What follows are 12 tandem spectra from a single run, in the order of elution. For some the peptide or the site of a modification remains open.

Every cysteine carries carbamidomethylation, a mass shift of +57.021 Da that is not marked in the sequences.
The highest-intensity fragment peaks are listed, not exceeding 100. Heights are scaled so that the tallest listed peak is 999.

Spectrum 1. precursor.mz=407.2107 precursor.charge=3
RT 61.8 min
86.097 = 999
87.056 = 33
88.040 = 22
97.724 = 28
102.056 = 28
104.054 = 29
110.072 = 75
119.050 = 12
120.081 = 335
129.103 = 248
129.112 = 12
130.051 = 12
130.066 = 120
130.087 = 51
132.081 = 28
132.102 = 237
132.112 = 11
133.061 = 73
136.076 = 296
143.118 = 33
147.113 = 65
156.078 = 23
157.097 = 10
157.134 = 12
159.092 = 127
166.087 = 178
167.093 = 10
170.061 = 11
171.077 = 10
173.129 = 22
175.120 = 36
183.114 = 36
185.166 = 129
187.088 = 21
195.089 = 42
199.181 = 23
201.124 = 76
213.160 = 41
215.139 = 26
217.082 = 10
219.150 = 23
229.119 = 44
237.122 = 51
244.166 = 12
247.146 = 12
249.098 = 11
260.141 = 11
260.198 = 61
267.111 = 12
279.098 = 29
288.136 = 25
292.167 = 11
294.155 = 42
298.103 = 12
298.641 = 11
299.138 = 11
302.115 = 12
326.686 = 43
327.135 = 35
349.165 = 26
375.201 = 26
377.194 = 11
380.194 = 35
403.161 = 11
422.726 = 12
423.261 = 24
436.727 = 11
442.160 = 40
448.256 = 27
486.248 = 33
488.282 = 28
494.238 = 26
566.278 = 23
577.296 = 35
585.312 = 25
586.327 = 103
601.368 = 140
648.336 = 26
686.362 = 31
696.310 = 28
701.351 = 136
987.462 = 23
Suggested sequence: YKGHVTWDTL
Match confidence: likely, 80%
Interpreted peaks: {"imm. L/I": 86.10, "imm. D": 88.04, "imm. H": 110.07, "y1": 132.10, "imm. Y": 136.08, "imm. W": 159.09, "y2-H2O": 215.14, "b2": 292.17, "internal-GHV": 294.16, "internal-TWD": 403.16, "b7++": 436.73, "b4": 486.25, "b8++": 494.24, "b5": 585.31, "b6": 686.36, "b8": 987.46}

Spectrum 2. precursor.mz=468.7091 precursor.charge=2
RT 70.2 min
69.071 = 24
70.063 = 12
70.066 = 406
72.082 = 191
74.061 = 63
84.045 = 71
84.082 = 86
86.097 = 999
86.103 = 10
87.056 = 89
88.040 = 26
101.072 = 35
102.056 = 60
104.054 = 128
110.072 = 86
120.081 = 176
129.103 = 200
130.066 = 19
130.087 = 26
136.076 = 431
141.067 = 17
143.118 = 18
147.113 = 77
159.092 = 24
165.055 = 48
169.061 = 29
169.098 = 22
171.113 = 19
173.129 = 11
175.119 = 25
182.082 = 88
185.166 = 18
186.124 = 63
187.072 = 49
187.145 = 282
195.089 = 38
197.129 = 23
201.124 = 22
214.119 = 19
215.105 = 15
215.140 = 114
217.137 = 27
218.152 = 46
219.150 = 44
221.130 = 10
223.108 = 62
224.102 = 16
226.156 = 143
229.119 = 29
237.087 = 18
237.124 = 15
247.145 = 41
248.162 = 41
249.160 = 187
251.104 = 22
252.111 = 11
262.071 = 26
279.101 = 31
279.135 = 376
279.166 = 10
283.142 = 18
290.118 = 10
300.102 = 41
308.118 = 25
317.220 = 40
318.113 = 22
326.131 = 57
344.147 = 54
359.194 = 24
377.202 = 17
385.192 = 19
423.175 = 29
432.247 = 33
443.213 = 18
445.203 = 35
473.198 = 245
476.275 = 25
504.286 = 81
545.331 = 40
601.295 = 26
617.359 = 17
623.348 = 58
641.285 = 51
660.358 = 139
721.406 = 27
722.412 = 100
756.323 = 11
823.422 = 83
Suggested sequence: HGMFPANY
Match confidence: possible, 50%
Interpreted peaks: {"imm. P": 70.07, "imm. N": 87.06, "imm. M": 104.05, "imm. H": 110.07, "imm. F": 120.08, "imm. Y": 136.08, "y1": 182.08, "b2": 195.09, "y2-NH3": 279.10, "internal-PAN": 283.14, "b3-H2O": 308.12, "b3": 326.13, "a4": 445.20, "b4": 473.20, "b6": 641.29}

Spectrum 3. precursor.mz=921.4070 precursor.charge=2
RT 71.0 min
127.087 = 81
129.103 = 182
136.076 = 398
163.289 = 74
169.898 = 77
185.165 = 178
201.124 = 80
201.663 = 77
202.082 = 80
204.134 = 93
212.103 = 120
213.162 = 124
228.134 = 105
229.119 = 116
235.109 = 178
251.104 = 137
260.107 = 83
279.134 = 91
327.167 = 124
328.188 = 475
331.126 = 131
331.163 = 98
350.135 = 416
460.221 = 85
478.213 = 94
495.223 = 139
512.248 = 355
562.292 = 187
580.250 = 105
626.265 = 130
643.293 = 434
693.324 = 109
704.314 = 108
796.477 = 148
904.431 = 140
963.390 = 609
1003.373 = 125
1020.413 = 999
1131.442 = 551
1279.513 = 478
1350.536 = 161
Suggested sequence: VLDYAMQGPEGSDNCGK via the M+1 peak
Match confidence: confident, 99%
Monoisotopic mass: 1839.7767 Da | Bond coverage: 9 of 16
Interpreted peaks: {"y1-H2O": 129.10, "imm. Y": 136.08, "a2": 185.17, "internal-LD-CO": 201.12, "y2": 204.13, "b2": 213.16, "internal-LD": 229.12, "internal-YA": 235.11, "internal-MQ": 260.11, "b3": 328.19, "internal-DYA": 350.14, "y4": 478.21, "b5": 562.29, "b6": 693.32, "y9": 963.39, "y10-NH3": 1003.37, "y10": 1020.41, "y11-NH3": 1131.44, "y12": 1279.51, "y13": 1350.54}

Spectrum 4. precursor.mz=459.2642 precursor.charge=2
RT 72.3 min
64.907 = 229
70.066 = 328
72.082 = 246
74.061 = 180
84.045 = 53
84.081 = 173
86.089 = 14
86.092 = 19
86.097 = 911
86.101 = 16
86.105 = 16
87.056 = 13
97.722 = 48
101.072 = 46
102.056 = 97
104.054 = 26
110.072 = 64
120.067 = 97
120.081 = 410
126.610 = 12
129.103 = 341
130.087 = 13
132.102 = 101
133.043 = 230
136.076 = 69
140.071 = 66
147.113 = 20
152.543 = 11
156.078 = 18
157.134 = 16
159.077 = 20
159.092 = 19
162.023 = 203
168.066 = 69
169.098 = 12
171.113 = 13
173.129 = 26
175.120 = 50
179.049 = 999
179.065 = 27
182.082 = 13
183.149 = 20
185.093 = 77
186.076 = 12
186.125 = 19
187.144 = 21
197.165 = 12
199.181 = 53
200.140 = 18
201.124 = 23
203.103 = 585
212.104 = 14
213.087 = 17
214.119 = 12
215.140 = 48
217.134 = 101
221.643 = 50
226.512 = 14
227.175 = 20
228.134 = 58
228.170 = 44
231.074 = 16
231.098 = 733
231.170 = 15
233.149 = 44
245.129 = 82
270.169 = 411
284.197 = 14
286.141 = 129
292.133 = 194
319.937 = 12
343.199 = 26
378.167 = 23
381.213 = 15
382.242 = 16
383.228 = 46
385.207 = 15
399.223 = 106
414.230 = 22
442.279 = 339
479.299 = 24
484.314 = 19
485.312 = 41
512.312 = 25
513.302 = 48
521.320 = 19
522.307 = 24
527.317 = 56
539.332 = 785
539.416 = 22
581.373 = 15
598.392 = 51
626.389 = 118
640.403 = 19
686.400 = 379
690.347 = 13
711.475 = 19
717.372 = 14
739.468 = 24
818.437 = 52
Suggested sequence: VKDGILLC
Match confidence: confident, 98%
Monoisotopic mass: 916.5052 Da | Bond coverage: 6 of 7
Interpreted peaks: {"imm. V": 72.08, "imm. K-NH3": 84.08, "imm. L/I": 86.10, "imm. C(cam)": 133.04, "y1": 179.05, "b2": 228.17, "internal-GIL": 284.20, "internal-DGI": 286.14, "y2": 292.13, "b3": 343.20, "internal-DGIL": 399.22, "b5": 513.30, "a6": 598.39, "b6": 626.39, "y6": 690.35, "a7": 711.48, "b7": 739.47, "y7": 818.44}

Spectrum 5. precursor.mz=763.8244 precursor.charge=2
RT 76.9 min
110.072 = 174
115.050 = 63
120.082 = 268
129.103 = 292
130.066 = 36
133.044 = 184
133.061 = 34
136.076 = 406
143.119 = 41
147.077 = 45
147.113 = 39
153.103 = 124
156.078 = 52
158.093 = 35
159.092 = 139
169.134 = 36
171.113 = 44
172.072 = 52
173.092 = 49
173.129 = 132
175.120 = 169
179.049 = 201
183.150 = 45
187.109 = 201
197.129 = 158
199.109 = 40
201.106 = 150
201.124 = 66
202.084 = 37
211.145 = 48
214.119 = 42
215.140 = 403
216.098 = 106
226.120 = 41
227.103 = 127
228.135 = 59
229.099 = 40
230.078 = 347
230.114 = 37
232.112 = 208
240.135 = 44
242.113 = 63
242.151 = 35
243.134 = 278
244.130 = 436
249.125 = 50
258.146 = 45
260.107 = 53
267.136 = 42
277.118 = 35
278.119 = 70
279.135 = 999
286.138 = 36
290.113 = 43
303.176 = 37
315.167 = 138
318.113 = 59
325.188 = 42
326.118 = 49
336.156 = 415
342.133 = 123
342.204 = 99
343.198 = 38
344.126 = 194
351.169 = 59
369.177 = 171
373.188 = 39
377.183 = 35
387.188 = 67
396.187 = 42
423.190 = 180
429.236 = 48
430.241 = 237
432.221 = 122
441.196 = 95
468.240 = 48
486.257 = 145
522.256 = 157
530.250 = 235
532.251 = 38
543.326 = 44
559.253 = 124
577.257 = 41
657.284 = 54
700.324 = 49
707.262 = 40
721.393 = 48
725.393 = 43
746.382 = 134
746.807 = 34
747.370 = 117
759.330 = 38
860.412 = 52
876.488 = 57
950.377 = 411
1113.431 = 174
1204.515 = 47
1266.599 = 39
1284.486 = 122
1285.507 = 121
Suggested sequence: EIGNYWGCDEGAR
Match confidence: confident, 99%
Monoisotopic mass: 1525.6256 Da | Bond coverage: 6 of 12
Interpreted peaks: {"imm. C(cam)": 133.04, "imm. Y": 136.08, "y1-NH3": 158.09, "imm. W": 159.09, "y1": 175.12, "a2": 215.14, "b2": 243.13, "y3": 303.18, "b4-H2O": 396.19, "y4": 432.22, "b5-H2O": 559.25, "b5": 577.26, "y8": 950.38, "y9": 1113.43, "y11": 1284.49}

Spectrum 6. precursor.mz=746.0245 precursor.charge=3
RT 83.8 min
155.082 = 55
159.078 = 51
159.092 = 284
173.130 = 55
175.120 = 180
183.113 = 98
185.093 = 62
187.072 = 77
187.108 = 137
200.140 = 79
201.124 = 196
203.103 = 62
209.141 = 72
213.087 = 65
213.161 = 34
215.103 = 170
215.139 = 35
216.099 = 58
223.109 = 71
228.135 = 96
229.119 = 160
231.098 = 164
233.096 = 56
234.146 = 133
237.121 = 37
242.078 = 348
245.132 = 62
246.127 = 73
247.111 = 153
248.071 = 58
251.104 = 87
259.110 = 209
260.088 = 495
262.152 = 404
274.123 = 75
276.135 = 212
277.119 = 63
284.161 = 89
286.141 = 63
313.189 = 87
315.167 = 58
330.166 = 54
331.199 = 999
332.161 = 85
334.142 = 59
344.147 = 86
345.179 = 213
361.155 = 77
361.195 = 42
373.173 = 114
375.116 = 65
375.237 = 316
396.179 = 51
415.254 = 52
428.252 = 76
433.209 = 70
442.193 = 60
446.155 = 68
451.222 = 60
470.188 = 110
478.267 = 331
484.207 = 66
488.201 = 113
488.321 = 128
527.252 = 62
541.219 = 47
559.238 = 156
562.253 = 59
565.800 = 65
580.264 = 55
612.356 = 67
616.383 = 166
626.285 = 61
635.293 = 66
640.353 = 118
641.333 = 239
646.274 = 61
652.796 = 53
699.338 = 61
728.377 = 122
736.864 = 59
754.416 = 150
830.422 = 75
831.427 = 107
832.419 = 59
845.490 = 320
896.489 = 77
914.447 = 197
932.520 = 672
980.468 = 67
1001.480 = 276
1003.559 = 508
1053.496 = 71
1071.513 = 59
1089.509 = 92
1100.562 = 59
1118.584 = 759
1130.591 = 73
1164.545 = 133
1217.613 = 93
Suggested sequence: VDIKNNNDGTYSCIYFPSK via the M+1 peak
Match confidence: confident, 99%
Monoisotopic mass: 2234.0314 Da | Bond coverage: 9 of 18
Interpreted peaks: {"a2": 187.11, "b2": 215.10, "y2": 234.15, "y3-H2O": 313.19, "y3": 331.20, "internal-FPS": 332.16, "internal-SCI": 361.16, "y4": 478.27, "b10-H2O++": 527.25, "y5": 641.33, "b12-NH3++": 652.80, "y6": 754.42, "y7": 914.45, "y8": 1001.48, "b10-H2O": 1053.50, "b10": 1071.51, "y9": 1164.55}

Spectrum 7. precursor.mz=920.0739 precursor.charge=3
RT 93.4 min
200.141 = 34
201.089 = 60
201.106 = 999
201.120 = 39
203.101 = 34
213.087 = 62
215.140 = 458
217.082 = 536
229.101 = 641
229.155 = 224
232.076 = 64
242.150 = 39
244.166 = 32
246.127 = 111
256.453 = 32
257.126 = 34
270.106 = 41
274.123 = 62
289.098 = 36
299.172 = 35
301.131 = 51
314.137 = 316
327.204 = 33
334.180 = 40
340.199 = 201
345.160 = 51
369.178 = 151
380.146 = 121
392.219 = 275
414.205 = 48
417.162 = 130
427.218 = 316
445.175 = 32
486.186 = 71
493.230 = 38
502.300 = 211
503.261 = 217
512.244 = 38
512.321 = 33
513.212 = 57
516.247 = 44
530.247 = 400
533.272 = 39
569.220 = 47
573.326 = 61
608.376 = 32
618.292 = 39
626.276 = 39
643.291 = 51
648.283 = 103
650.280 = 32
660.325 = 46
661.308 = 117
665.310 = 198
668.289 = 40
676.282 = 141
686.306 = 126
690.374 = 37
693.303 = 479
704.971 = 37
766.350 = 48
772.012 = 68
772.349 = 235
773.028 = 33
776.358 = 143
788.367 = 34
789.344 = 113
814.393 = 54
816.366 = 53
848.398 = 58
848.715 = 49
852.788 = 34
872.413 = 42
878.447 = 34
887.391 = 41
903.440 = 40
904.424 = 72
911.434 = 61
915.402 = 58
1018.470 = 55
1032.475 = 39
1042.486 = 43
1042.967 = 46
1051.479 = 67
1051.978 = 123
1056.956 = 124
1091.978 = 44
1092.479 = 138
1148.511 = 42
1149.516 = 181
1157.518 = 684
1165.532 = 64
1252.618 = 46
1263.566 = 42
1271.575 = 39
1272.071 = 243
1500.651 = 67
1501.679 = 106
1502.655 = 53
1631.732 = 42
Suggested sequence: SEPMPDGSETVKGYDFNQGTDYHAL
Match confidence: confident, 99%
Monoisotopic mass: 2757.1864 Da | Bond coverage: 12 of 24
Interpreted peaks: {"b2": 217.08, "b3": 314.14, "y3": 340.20, "internal-TDY": 380.15, "b4": 445.18, "internal-PDGSE": 486.19, "y4": 503.26, "y5": 618.29, "y7": 776.36, "y8-NH3": 887.39, "y8": 904.42, "y9": 1018.47, "y19-H2O++": 1042.49, "y19-NH3++": 1042.97, "y19++": 1051.48, "y19++ isotope": 1051.98, "y10-NH3": 1148.51, "y21++": 1157.52, "y10": 1165.53, "y23++": 1271.58, "y13": 1500.65}

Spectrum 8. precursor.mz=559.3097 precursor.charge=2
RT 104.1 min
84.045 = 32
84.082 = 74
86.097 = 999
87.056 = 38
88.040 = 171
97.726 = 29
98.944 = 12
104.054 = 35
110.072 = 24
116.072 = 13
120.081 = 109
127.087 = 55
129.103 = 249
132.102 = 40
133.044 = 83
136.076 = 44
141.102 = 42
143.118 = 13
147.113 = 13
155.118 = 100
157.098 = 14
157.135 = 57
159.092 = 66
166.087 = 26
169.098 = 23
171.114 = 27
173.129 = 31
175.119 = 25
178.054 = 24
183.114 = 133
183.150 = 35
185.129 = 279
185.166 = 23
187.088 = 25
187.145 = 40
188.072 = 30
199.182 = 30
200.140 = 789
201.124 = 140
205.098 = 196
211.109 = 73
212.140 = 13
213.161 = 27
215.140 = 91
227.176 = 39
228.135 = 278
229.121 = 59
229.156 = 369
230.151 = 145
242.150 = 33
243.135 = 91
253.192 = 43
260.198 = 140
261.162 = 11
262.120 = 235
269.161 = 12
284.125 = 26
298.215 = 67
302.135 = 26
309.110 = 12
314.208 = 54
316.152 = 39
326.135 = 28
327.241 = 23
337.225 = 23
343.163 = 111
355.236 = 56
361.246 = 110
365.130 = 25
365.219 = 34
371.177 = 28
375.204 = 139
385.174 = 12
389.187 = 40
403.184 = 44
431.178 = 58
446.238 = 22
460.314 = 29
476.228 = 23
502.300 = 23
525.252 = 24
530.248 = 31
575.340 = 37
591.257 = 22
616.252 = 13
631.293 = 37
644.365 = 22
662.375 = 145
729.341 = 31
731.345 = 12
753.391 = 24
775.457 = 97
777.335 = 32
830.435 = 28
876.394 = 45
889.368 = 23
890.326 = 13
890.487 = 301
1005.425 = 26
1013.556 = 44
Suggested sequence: NLDISDVTKL
Match confidence: confident, 99%
Monoisotopic mass: 1116.6027 Da | Bond coverage: 8 of 9
Interpreted peaks: {"imm. K-NH3": 84.08, "imm. L/I": 86.10, "a1": 87.06, "imm. D": 88.04, "y1": 132.10, "internal-IS-CO": 173.13, "internal-IS-H2O": 183.11, "a2": 200.14, "internal-IS": 201.12, "b2-NH3": 211.11, "internal-TK-H2O": 212.14, "b2": 228.14, "internal-LD": 229.12, "internal-TK": 230.15, "y2": 260.20, "internal-SDV-H2O": 284.13, "internal-SDV": 302.14, "internal-DIS": 316.15, "b3-NH3": 326.14, "b3": 343.16, "y3": 361.25, "internal-SDVT": 403.18, "internal-DISD": 431.18, "y4": 460.31, "y5": 575.34, "y6-H2O": 644.37, "y6": 662.38, "y7": 775.46, "y8": 890.49}

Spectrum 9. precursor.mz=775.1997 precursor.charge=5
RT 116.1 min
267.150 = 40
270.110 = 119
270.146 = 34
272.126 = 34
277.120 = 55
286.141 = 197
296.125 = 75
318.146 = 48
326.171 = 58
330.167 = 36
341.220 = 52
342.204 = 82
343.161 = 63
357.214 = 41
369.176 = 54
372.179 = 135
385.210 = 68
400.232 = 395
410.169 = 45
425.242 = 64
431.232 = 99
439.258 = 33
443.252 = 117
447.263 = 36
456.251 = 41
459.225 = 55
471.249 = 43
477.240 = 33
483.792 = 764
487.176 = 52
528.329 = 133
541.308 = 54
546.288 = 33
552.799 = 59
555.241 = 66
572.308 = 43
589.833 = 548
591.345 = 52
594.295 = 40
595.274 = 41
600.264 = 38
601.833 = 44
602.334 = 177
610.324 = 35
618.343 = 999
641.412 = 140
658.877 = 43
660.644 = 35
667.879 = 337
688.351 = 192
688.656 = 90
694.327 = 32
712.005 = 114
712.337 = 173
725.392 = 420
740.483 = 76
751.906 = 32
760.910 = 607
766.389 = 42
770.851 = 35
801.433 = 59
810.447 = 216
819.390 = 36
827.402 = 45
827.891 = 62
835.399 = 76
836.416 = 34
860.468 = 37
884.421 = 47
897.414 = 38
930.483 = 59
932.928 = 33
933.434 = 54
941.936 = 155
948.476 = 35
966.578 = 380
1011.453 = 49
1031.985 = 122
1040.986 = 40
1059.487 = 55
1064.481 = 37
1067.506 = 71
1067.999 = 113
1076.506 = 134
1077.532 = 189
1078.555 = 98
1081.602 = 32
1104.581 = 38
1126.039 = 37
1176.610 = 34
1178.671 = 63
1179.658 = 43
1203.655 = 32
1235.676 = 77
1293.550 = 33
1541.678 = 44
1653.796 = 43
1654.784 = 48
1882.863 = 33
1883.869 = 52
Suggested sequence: IDITFNDGDNVQHAINDPTAVVADVGPDPEVLKPGAR via the M+2 peak
Match confidence: confident, 99%
Monoisotopic mass: 3868.9232 Da | Bond coverage: 21 of 36
Interpreted peaks: {"internal-GPD": 270.11, "internal-PTA": 270.15, "internal-DVG": 272.13, "internal-VAD": 286.14, "internal-PEV": 326.17, "internal-DIT": 330.17, "internal-AVVA": 341.22, "b3": 342.20, "internal-IND": 343.16, "internal-DVGP": 369.18, "internal-VVAD": 385.21, "y4": 400.23, "b4-H2O": 425.24, "internal-PEVL": 439.26, "b4": 443.25, "internal-DITF": 477.24, "y9++": 483.79, "y5": 528.33, "y10++": 541.31, "b5-H2O": 572.31, "y11++": 589.83, "y12++": 618.34, "y6": 641.41, "y13-H2O++": 658.88, "y13++": 667.88, "y14++": 725.39, "y7": 740.48, "y15-H2O++": 751.91, "y15++": 760.91, "b14++": 770.85, "y16-H2O++": 801.43, "y16++": 810.45, "b7": 819.39, "b15++": 827.40, "b16++": 884.42, "b17-H2O++": 932.93, "b17-H2O++ isotope": 933.43, "b17++": 941.94, "y9": 966.58, "b19-H2O++": 1031.99, "b19++": 1040.99, "b20-H2O++": 1067.51, "b20-NH3++": 1068.00, "b20++": 1076.51, "y10": 1081.60, "b21++": 1126.04, "y12": 1235.68, "b15": 1653.80, "b17": 1882.86, "b17 isotope": 1883.87}

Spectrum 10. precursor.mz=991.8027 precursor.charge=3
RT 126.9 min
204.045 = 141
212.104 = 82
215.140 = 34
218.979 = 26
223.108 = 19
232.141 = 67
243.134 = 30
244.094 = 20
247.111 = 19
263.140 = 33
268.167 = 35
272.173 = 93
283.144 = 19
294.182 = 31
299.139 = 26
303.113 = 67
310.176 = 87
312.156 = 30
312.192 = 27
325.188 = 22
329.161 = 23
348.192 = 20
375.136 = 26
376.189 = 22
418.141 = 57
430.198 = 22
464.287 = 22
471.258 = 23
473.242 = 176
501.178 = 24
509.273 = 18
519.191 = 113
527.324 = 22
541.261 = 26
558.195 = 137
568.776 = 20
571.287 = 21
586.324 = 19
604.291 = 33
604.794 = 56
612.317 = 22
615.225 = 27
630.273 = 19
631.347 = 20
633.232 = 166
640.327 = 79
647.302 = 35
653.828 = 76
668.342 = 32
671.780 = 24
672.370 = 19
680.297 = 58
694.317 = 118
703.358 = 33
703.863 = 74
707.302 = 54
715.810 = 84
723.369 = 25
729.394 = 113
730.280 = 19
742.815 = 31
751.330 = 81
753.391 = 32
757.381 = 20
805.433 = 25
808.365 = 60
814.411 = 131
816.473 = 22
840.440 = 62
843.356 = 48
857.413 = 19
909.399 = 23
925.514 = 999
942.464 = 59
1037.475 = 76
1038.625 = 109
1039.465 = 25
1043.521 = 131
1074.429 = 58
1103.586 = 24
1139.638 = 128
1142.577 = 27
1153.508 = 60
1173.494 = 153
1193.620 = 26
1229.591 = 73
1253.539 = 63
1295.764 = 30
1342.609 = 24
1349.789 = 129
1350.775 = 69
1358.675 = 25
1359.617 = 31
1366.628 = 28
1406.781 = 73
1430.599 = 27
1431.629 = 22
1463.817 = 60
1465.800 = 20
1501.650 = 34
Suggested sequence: HSYGNANTNDVWAALESVTQGNGIYYK via the M+1 peak
Match confidence: confident, 99%
Monoisotopic mass: 2971.3737 Da | Bond coverage: 15 of 26
Interpreted peaks: {"y2": 310.18, "internal-WAA": 329.16, "internal-TNDV": 430.20, "y3": 473.24, "y4": 586.32, "b6": 630.27, "b12-NH3++": 671.78, "b12++": 680.30, "b13-NH3++": 707.30, "b13++": 715.81, "b14-NH3++": 742.82, "b14++": 751.33, "y6": 757.38, "y7": 814.41, "y8": 942.46, "y9": 1043.52, "b10": 1074.43, "y10": 1142.58, "b11": 1173.49, "y12": 1358.68, "b13": 1430.60, "b14": 1501.65}

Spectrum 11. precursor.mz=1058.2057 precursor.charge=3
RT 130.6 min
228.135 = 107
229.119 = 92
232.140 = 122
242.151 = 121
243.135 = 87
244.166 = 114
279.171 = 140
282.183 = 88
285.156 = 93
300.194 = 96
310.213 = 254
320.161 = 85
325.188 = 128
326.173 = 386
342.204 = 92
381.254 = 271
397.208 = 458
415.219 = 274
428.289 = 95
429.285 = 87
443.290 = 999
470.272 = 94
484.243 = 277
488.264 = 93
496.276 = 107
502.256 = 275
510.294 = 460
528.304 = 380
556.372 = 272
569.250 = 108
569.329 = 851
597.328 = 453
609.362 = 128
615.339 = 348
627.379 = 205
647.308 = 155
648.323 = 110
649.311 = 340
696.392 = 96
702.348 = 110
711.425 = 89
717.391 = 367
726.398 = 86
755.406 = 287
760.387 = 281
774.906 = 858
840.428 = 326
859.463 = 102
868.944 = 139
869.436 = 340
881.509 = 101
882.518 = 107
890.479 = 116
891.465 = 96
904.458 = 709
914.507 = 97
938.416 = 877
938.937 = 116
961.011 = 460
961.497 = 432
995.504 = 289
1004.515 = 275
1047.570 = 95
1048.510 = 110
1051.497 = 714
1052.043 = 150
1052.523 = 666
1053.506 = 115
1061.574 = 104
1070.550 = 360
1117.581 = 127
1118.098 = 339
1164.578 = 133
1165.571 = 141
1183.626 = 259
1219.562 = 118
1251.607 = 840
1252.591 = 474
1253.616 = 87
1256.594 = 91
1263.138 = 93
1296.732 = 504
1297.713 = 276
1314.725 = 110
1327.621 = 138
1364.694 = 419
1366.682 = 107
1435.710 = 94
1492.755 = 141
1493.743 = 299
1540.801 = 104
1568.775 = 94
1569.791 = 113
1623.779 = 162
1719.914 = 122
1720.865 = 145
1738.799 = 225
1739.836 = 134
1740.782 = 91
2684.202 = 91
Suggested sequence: IRAETIAAEDILHDMGAISIISSDSQAMGR via the M+1 peak
Match confidence: confident, 99%
Monoisotopic mass: 3170.5700 Da | Bond coverage: 15 of 29
Interpreted peaks: {"internal-DI": 229.12, "y2": 232.14, "internal-GAI": 242.15, "internal-DIL": 342.20, "internal-AETI": 415.22, "b4": 470.27, "y6": 649.31, "b13++": 717.39, "b14++": 774.91, "b15++": 840.43, "b16++": 868.94, "b17++": 904.46, "y9": 938.42, "b18++": 961.01, "b19-H2O++": 995.50, "b19++": 1004.52, "y10": 1051.50, "b20-H2O++": 1052.04, "b10-H2O": 1052.52, "b10-NH3": 1053.51, "b10": 1070.55, "b21++": 1117.58, "y11": 1164.58, "y11 isotope": 1165.57, "b11": 1183.63, "y12": 1251.61, "b24-NH3++": 1253.62, "b12": 1296.73, "y13": 1364.69, "y14": 1435.71, "y15": 1492.76, "y16": 1623.78, "y17": 1738.80}

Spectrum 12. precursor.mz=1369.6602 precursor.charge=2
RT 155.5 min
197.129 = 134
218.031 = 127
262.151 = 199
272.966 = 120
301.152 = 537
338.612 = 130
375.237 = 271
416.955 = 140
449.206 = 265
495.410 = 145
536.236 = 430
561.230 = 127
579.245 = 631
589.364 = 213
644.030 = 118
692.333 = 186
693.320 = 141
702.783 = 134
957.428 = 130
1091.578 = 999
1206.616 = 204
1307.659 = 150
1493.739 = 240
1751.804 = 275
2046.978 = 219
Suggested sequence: (carb)-SLGYDLPVVEEGETDPEFETILSR
Match confidence: possible, 40%
Interpreted peaks: {"internal-PV": 197.13, "y2": 262.15, "b3": 301.15, "y3": 375.24, "internal-LGYD": 449.21, "b5-H2O": 561.23, "b5": 579.25, "y5": 589.36, "b6": 692.33, "y9": 1091.58, "y10": 1206.62, "y11": 1307.66, "y13": 1493.74, "y15": 1751.80, "y18": 2046.98}

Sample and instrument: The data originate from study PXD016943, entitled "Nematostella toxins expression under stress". Taxon: Nematostella vectensis. Experimental condition: material: whole polyps (3 females pooled); strain: North Carolina population; treatment: control (20 °C, normal conditions). Proteolytic enzyme: trypsin. Instrument: Q Exactive, HCD.